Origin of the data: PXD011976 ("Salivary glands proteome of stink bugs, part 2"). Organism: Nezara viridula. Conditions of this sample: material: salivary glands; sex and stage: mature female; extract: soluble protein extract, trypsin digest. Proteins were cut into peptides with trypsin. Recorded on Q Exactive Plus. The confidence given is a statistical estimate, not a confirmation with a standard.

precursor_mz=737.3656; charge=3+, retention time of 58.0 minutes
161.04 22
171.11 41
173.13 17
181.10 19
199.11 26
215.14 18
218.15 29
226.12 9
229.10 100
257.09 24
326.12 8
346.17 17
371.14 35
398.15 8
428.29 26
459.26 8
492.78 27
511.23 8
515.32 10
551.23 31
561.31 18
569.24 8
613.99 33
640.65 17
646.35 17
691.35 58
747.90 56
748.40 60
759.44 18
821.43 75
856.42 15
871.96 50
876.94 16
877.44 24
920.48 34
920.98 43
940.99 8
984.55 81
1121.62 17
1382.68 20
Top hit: C[+39.9949]INPTFIMEHPQIMSPLAK, probability 75%
Observed mass: 2209.075 Da
Peak identities:
y2 218.15
y4 428.29
y5 515.32
y7 759.44
y9 984.55
y9++ 492.78
y10 1121.62
y10++ 561.31
y12++ 691.35
y13++ 747.90
y14++ 821.43
y15++ 871.96
y16++ 920.48
y16+++ 613.99
b2 257.09
b3 371.14
b5 569.24
b5-H2O 551.23
a2 229.10
int PT-CO 171.11
int PT-H2O 181.10
int PT 199.11
int PQ 226.12
int PTF 346.17
int MEH 398.15
int PTFI 459.26
int IMEH 511.23
y13++ isotope 748.40
y16++ isotope 920.98